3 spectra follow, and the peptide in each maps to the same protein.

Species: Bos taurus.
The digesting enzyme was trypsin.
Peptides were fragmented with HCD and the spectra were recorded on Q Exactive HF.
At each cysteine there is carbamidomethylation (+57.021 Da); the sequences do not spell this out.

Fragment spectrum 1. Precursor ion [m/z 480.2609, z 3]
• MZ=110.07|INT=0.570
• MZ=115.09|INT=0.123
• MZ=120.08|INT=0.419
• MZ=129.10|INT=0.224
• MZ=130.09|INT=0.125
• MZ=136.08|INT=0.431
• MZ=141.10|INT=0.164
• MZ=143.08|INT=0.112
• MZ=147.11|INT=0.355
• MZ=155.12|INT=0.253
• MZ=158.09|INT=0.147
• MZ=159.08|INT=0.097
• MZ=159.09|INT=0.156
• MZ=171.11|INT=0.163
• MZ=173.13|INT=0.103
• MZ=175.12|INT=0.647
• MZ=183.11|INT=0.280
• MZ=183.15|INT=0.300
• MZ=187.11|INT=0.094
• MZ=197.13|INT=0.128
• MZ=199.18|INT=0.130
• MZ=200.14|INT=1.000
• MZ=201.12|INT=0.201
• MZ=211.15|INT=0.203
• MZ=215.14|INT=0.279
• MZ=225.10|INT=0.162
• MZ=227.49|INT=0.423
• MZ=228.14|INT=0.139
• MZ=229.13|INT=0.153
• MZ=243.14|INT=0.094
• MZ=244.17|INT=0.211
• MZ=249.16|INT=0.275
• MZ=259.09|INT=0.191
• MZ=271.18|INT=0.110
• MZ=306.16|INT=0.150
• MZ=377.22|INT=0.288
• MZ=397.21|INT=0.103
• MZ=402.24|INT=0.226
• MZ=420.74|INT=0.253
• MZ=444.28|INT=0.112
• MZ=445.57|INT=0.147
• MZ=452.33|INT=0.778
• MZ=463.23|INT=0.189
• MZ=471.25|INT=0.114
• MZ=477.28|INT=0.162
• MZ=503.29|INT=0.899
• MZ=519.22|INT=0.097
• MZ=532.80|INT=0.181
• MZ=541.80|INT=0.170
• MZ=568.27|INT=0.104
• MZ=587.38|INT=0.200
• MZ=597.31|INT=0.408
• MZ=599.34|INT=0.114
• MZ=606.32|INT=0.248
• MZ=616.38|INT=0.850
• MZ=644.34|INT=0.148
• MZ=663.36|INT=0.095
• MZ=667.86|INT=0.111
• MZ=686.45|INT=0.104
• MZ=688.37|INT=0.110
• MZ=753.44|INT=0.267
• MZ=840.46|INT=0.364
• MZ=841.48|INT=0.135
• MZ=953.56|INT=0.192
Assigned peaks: 175.12: y1, 402.24: y4, 503.29: y5, 616.38: y6, 753.44: y7, 377.22: y7++, 840.46: y8, 420.74: y8++, 953.56: y9, 477.28: y9++, 541.80: y10++, 606.32: y11++, 228.14: b2, 158.09: y1-NH3, 271.18: y2-NH3, 599.34: y6-NH3, 532.80: y10-H2O++, 597.31: y11-H2O++, 200.14: a2, 159.08: int(TG), 171.11: int(GL), 173.13: int(LS-CO), 183.11: int(LS-H2O), 197.13: int(LT-H2O), 201.12: int(LS), 215.14: int(LT), 225.10: int(SH), 259.09: int(EE), 110.07: Imm-H
Peptide candidates:
1) NLEELSHLTGGLR, probability 0.99

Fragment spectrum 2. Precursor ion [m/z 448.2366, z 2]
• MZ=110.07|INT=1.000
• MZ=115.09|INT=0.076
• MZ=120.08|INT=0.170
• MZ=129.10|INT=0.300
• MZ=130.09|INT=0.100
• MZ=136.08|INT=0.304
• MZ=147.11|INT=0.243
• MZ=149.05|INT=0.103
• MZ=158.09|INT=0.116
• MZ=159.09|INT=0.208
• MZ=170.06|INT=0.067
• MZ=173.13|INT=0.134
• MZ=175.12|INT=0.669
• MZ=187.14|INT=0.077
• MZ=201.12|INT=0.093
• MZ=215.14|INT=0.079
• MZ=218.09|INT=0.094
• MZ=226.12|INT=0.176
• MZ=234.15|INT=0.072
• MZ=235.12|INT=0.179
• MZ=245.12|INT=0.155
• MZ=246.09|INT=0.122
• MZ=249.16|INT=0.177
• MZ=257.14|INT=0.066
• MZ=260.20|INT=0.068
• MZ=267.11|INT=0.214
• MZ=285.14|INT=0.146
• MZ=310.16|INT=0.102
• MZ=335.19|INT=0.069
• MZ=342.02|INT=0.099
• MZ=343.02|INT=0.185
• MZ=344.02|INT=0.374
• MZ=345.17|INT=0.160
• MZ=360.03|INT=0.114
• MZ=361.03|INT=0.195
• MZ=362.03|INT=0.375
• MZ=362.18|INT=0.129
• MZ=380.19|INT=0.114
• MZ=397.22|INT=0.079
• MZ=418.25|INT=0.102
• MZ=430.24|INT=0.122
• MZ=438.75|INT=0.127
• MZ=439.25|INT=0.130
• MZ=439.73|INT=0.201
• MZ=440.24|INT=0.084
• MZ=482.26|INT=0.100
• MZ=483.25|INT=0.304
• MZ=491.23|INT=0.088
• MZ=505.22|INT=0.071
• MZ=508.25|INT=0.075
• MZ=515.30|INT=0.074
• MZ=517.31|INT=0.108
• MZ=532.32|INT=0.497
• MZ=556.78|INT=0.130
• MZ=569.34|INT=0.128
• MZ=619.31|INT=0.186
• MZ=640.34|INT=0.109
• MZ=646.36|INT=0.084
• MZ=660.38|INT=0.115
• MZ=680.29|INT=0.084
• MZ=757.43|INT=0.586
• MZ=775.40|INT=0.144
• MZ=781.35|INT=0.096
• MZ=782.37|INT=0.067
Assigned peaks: 147.11: y1, 234.15: y2, 335.19: y3, 482.26: y4, 619.31: y5, 310.16: y5++, 129.10: y1-H2O, 130.09: y1-NH3, 249.16: a2, 110.07: Imm-H, 120.08: Imm-F, 136.08: Imm-Y
Peptide candidates:
1) YIHFTSK, probability 0.98

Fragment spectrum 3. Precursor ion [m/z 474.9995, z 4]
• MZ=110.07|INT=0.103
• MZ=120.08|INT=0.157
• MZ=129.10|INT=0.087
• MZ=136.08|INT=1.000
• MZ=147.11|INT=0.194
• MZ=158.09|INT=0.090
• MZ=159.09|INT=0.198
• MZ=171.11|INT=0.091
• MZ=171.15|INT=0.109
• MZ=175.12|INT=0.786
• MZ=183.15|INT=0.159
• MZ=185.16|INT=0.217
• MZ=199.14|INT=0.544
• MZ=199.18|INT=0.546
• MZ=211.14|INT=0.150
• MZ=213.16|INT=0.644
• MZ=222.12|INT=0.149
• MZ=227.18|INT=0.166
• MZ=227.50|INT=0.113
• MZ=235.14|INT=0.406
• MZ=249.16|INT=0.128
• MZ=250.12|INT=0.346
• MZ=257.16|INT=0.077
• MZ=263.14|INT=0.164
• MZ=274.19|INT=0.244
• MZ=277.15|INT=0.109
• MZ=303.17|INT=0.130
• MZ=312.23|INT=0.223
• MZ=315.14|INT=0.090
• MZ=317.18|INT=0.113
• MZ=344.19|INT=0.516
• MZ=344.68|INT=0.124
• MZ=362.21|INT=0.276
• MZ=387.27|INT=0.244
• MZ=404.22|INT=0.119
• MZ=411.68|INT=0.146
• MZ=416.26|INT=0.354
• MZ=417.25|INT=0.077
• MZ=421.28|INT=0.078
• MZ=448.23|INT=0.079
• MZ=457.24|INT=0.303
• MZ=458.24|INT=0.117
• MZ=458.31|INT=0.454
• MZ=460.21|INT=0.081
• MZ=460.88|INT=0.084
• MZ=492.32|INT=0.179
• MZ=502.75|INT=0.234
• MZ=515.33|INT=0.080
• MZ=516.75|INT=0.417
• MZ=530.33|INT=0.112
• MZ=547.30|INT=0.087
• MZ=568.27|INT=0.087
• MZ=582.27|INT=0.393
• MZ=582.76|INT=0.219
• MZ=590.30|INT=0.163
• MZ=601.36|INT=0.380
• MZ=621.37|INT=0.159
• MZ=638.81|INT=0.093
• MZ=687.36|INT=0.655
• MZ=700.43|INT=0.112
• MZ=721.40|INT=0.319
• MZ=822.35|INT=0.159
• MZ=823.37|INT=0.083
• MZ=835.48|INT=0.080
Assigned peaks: 175.12: y1, 274.19: y2, 387.27: y3, 458.31: y4, 621.37: y5, 822.35: b7, 411.68: b7++, 460.21: b8++, 516.75: b9++, 582.27: b10++, 638.81: b11++, 158.09: y1-NH3, 257.16: y2-NH3, 110.07: Imm-H, 120.08: Imm-F, 136.08: Imm-Y
Peptide candidates:
1) DSTHFPHPLMIYAIVR, probability 0.99

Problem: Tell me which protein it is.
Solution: Calcium-activated chloride channel regulator 2 (CLCA2, A0A3Q1LZW2).

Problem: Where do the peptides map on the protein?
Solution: YIHFTSK (217-223), NLEELSHLTGGLR (531-543), DSTHFPHPLMIYAIVR (693-708).

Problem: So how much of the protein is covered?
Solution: Covered: 36 of 1022 residues = 4%.